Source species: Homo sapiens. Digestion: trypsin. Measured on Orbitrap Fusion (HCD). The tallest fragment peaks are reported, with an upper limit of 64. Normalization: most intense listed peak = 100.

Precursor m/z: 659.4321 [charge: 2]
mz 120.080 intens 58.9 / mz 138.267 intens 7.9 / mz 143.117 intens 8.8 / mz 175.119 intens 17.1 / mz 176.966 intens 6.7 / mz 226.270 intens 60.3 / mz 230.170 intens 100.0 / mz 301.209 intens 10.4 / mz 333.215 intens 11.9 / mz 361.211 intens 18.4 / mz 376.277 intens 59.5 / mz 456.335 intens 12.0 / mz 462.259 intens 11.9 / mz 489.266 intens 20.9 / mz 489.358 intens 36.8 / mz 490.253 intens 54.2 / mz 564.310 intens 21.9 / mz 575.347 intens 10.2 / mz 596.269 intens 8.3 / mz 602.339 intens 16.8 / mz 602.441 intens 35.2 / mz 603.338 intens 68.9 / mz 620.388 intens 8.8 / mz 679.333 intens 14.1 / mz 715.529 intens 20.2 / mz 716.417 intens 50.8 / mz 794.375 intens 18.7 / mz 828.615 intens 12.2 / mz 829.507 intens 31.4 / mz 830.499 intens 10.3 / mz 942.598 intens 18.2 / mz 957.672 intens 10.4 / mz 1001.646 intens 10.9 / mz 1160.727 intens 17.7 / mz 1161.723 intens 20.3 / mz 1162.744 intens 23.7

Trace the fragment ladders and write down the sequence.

For precursor m/z 659.4321 and charge 2+: neutral mass 1316.850 Da.

y series (read from the C-terminus; start 19.018, water plus a proton):
y1 376.277: +357.259 = K(+229.16)
y2 489.358: +113.081 = L/I
y3 602.441: +113.083 = L/I
y4 715.529: +113.088 = L/I
y5 828.615: +113.086 = L/I
Spacing between the final y ion and MH+: 489.24 = tentatively E + M, after taking off the terminal +229.16, order unknown

b series, reading in from the N-terminus, initial value a proton (1.007):
b1 361.211: +360.204 = M with the terminal +229.16
b2 490.253: +129.042 = E
b3 603.338: +113.085 = L/I
b4 716.417: +113.079 = L/I
b5 829.507: +113.090 = L/I
b6 942.598: +113.091 = L/I
Subtract the last b ion from the whole peptide (MH+, less water): 357.25 = K(+229.16)

(+229.16)-MELIILK(+229.16) matches; calculated mass 1316.851 Da. The masses do not tell L from I, so that choice is not read from the ladders.

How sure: near certain
Fragment annotation:
tag ion: 230.17
b3: 603.34
y1: 376.28
b2: 490.25
b4: 716.42
y2: 489.36
y3: 602.44
b5: 829.51
y4: 715.53
b1: 361.21
b6: 942.60
y5: 828.62
a1: 333.22
a2: 462.26
a3: 575.35